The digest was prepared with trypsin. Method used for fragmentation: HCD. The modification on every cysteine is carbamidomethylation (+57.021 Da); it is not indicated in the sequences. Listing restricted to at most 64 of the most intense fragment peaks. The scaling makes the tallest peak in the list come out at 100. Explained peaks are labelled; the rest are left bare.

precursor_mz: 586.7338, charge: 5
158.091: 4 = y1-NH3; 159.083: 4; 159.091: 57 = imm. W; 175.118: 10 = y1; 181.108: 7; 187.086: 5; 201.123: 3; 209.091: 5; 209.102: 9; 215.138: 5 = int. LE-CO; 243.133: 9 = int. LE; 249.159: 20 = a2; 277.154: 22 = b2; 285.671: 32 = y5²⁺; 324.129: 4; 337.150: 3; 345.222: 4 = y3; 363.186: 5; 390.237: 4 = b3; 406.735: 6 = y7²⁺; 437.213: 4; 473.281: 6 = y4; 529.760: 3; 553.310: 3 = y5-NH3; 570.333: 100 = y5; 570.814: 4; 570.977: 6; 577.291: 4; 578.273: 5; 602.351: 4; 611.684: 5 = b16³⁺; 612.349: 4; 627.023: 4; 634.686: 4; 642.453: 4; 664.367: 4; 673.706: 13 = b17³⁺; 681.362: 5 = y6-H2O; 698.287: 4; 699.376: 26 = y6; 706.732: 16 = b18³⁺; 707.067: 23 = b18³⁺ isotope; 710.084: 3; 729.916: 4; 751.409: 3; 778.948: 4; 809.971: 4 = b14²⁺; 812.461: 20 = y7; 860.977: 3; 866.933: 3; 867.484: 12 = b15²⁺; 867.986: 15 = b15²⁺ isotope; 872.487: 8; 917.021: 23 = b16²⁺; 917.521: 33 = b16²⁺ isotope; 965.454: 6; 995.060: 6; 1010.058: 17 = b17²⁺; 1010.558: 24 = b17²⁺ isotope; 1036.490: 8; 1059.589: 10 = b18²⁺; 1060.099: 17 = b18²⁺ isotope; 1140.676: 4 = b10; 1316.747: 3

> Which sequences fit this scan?
IYLQPGRLAKHLEVDVWVIEPQGLR
Match probability: 99%

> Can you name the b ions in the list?
b2, b3, b10, b14, b15, b16, b17 and b18.